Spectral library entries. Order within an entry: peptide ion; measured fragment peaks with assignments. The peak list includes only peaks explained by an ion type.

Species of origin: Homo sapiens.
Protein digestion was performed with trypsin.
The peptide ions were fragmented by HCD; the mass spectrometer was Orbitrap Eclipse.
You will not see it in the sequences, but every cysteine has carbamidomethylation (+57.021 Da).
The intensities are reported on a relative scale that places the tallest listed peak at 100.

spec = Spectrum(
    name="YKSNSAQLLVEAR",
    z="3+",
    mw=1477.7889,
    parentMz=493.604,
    mzs=[136.08,159.08,175.12,185.16,213.16,229.13,246.16,282.13,292.17,326.16,360.15,361.18,375.20,381.67,390.19,405.74,474.27,562.26,580.27,587.35,634.28,651.31,700.43,762.35,779.37,811.46,828.49,875.42,892.45],
    intensities=[11,3,16,4,2,4,100,2,3,3,3,11,21,6,3,3,60,3,6,52,3,9,28,5,19,4,15,4,11],
    label=["immonium Y","SA internal","y1","LV-CO internal","LV internal","y2-NH3","y2","b5-NH3++","b2","b6++","SNSA internal","b3-H2O","y3","b7-NH3++","b7++","y7-H2O++","y4","b5-H2O","b5","y5","b6-NH3","b6","y6","b7-NH3","b7","y7-NH3","y7","b8-NH3","b8"]
)
How sure: firm

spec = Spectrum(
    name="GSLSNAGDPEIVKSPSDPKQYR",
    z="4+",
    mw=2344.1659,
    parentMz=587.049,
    mzs=[136.08,145.06,158.09,175.12,240.13,340.18,345.18,346.20,466.24,539.27,548.63,594.33,603.32,605.98,606.31,629.66,652.85,691.38,709.39,822.44,908.47,943.99,990.50,1077.53],
    intensities=[3,4,4,8,13,10,4,100,12,13,37,9,12,11,14,14,11,21,8,42,18,5,11,13],
    label=["immonium Y","b2","y1-NH3","y1","b3-H2O","PEI internal","b4","y5++","y3","y9++","y14+++","y4","y10++","y16+++","y16+++ iso1","y17+++","y11++","y5","y12++","y14++","y16++","y17++","y8","y9"]
)
How sure: firm

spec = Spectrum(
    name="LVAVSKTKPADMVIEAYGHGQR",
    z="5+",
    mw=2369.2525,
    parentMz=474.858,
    mzs=[110.07,136.08,143.12,171.11,173.09,175.12,183.08,185.16,195.09,201.09,213.16,215.14,216.13,243.13,249.13,277.64,284.12,284.20,314.17,359.18,360.20,383.26,394.69,415.17,450.21,459.22,497.26,507.25,515.76,554.28,555.83,565.30,663.34,696.35,700.31,717.35,771.36,788.38,827.47,917.43],
    intensities=[7,26,31,23,7,10,4,100,4,5,55,18,12,25,23,25,7,26,12,36,39,4,53,6,54,54,22,4,65,72,13,10,15,4,3,44,4,49,4,42],
    label=["immonium H","immonium Y","VA-CO internal","VA internal","EA-CO internal","y1","EA-H2O internal","a2","GH internal","EA internal","b2","IE-CO internal","SK internal","IE internal","y4++","y5++","PAD internal","b3","IEA internal","y6++","y3","b4","y7++","PADM internal","y8-H2O++","y8++","y4","y9-NH3++","y9++","y5","b11++","y10++","y18+++","y19+++","y6-NH3","y6","y7-NH3","y7","b16++","y8"]
)
How sure: firm